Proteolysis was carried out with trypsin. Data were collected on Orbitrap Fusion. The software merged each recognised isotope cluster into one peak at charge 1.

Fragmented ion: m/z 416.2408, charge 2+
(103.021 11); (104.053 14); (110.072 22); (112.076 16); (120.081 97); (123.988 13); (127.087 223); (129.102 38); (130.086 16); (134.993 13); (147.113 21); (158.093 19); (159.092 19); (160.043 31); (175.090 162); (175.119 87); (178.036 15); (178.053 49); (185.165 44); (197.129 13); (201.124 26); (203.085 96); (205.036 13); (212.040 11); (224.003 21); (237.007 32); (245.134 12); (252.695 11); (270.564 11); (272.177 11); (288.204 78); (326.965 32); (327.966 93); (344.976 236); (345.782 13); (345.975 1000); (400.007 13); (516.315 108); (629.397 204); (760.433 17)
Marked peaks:
175.119  y(1) +R
288.204  y(2) +L
516.315  y(4) +VE
629.397  y(5) +L
760.433  y(6) +M
203.085  b(2) +AM
158.093  y(1)-NH3
175.090  a(2)
104.053  Imm-M
Candidate sequences: {"AMLVELR": "98%"}
Modified residues: none; Share of listed intensity explained: 27%; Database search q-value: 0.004; Observed mass: 830.467 Da; Residues the ladder does not order: V4-E5